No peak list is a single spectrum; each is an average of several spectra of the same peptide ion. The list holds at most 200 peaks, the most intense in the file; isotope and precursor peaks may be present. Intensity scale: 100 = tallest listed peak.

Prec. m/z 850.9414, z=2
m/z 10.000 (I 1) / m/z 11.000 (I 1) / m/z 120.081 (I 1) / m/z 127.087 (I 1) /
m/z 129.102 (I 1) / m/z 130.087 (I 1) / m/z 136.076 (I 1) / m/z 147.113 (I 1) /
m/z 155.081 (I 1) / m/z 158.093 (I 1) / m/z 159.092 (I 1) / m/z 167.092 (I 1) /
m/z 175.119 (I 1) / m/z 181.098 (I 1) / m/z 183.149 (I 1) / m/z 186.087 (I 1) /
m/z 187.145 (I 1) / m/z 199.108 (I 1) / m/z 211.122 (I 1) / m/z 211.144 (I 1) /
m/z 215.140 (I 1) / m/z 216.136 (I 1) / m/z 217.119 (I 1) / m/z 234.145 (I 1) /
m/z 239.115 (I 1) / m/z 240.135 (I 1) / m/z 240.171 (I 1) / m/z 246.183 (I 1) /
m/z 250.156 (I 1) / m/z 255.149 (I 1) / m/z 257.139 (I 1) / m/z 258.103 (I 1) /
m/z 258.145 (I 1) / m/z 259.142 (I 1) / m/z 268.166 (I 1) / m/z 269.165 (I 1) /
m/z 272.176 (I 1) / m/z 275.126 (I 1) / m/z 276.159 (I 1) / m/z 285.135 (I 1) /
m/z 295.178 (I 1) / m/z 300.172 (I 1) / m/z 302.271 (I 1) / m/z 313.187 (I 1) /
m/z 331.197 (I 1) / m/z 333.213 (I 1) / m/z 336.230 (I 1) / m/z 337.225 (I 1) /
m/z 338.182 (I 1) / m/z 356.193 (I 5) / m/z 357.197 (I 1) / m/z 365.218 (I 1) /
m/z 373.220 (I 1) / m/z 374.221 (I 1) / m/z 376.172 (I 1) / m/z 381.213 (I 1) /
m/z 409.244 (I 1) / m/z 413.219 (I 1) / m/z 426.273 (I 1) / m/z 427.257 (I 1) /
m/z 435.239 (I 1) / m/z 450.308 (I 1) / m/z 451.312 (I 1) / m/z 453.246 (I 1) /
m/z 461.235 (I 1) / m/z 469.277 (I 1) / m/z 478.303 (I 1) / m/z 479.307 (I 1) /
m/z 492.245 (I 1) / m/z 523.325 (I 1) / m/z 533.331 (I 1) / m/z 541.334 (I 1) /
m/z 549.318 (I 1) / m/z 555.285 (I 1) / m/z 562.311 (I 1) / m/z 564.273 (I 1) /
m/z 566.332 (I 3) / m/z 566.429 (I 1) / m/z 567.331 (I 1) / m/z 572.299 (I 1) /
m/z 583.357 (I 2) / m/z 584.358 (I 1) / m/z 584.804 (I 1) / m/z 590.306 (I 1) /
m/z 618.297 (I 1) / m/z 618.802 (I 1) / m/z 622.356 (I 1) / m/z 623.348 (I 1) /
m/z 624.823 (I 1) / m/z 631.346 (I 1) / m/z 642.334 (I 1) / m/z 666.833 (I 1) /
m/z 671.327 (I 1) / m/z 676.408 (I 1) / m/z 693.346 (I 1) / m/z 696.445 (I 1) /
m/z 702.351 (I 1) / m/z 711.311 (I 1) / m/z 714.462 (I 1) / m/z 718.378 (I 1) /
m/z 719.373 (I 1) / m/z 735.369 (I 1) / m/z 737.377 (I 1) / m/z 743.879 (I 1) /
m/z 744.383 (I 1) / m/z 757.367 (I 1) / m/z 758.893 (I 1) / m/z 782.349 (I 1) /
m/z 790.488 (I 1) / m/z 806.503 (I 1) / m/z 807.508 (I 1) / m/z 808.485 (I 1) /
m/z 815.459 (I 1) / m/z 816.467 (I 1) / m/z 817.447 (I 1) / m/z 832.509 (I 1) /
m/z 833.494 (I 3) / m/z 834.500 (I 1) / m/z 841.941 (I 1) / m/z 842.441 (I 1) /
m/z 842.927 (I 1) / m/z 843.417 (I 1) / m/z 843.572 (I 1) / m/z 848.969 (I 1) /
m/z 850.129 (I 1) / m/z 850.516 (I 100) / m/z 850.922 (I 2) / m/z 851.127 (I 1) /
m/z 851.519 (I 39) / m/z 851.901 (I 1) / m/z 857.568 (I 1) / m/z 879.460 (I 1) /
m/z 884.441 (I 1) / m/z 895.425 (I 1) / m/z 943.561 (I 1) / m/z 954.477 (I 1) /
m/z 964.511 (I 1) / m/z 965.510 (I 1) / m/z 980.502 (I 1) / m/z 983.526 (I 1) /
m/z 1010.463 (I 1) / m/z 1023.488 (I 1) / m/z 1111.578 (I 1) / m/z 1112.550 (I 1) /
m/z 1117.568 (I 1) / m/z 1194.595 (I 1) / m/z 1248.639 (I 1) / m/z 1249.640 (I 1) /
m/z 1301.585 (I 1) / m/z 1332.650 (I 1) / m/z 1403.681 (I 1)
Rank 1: TITHHFFVSGIGQEK
Estimated confidence: 99%
PTMs: none
Share of listed intensity explained: 5%
Marked peaks:
147.113	y1 +K
276.159	y2 +E
461.235	y4 +GQ
631.346	y6 +GI
718.378	y7 +S
817.447	y8 +V
964.511	y9 +F
1111.578	y10 +F
1248.639	y11 +H
624.823	y11++
693.346	y12++ +H
743.879	y13++ +T
215.140	b2 +TI
453.246	b4 +TH
590.306	b5 +H
737.377	b6 +F
884.441	b7 +F
983.526	b8 +V
129.102	y1-H2O
130.087	y1-NH3
258.145	y2-H2O
735.369	y13-NH3++
435.239	b4-H2O
572.299	b5-H2O
719.373	b6-H2O
555.285	b10-H2O++
187.145	a2
562.311	a5
841.941	precursor-H2O++
120.081	immonium F
744.383	y13++ M+1
842.441	precursor-H2O++ M+1
965.510	y9 M+1
1249.640	y11 M+1

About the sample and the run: Sample from Escherichia coli. These are HCD spectra.